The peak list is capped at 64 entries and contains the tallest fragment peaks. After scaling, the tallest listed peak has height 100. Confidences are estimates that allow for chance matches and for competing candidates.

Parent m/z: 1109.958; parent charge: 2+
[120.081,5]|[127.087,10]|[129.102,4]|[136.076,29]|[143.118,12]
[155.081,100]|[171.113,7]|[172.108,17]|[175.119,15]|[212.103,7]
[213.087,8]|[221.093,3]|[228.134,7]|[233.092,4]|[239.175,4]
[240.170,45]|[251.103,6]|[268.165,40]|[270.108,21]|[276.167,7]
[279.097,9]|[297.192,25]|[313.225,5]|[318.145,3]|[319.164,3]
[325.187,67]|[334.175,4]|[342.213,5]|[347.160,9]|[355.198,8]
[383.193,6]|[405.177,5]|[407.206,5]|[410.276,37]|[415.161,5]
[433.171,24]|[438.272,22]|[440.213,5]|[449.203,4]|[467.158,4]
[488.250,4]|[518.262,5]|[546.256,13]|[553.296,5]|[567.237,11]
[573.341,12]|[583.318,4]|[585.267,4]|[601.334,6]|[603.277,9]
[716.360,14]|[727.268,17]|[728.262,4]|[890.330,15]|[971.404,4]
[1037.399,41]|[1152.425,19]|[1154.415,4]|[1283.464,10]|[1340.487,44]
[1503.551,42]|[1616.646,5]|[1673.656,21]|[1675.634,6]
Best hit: YDPGIGIYGMDFYC(+57.02)C(+57.02)MTR
Chance of being right: 0.99
Mods: carbamidomethylation on C14 and carbamidomethylation on C15; Intensity explained: 60%; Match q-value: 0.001; Protein match: Large ribosomal subunit protein uL5 (rpl-11, Q7RVN0); Organism: Neurospora crassa; Measured neutral mass: 2217.901 Da
Labelled peaks:
120.08: F immonium
136.08: Y immonium
175.12: y1+
228.13: GIG internal
251.10: a2+
268.17: PGI internal
270.11: DPG internal
276.17: y2+
279.10: b2+
325.19: PGIG internal
334.18: GIY internal
383.19: DPGI internal
405.18: a4+
407.21: y3+
415.16: b4-H2O+
433.17: b4+
438.27: PGIGI internal
467.16: YGMD internal
518.26: a5+
546.26: b5+
567.24: y4+
585.27: b6-H2O+
601.33: PGIGIY internal
603.28: b6+
716.36: b7+
727.27: y5+
890.33: y6+
1037.40: y7+
1152.43: y8+
1283.46: y9+
1340.49: y10+
1503.55: y11+
1616.65: y12+
1673.66: y13+

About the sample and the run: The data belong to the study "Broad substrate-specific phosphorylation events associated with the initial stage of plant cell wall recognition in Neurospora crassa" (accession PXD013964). This sample is of Neurospora crassa origin. Protein cleavage by trypsin. Run on Q Exactive.